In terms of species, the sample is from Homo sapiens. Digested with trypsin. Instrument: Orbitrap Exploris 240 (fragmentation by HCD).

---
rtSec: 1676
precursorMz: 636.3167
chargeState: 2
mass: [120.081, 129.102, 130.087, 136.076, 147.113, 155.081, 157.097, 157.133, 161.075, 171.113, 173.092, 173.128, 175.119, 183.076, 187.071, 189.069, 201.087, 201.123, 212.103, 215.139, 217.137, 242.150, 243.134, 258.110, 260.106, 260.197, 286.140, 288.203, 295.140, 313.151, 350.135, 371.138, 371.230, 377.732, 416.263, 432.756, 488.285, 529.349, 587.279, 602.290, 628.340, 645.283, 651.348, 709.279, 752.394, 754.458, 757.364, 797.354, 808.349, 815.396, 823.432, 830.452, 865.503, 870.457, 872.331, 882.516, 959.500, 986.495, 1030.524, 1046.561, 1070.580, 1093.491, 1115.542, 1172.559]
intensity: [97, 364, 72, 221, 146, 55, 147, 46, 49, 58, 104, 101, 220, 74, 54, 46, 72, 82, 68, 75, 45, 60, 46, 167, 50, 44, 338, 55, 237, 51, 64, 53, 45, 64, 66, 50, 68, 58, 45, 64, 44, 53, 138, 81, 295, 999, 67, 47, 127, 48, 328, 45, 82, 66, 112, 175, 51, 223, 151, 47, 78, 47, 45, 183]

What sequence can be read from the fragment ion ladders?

The 2+ precursor at m/z 636.3167 corresponds to a neutral mass of 1270.619 Da.

Reading from the C-terminal end, the y series starts at water plus a proton (19.018):
y1 175.119: +156.101 = R
y2 288.203: +113.084 = L/I
y4 488.285: +200.082 = a gap consistent with A + E
y5 651.348: +163.063 = Y
y6 752.394: +101.046 = T
y7 823.432: +71.038 = A
y8 986.495: +163.063 = Y
y9 1115.542: +129.047 = E
y10 1172.559: +57.017 = G
How far from the last y ion to MH+? 99.07 = V

b series, read from the N-terminus, beginning at a proton (1.007):
b(n) 157.097: +156.090 = a gap consistent with R, or G + V
b(n) 286.140: +129.043 = E

Partial sequence: VGEYATY<200.082>LR. L = Leu or Ile.

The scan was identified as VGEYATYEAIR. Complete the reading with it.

The gap of 200.082 is EA, calculated 200.080.
Calculated mass 1270.619 Da; observed 1270.619 Da.

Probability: 0.99
Peak assignments: 129.102 is a2, 136.076 is immonium Y, 157.097 is b2, 175.119 is y1, 286.140 is b3, 288.203 is y2, 350.135 is internal-GEY, 488.285 is y4, 651.348 is y5, 752.394 is y6, 823.432 is y7, 986.495 is y8, 1115.542 is y9, 1172.559 is y10
Probable second peptide in the scan: EAGMQPQLQIR [z=2] - 201.087 is b2, 258.110 is b3, 416.263 is y3, 529.349 is y4, 754.458 is y6, 882.516 is y7, 1070.580 is y9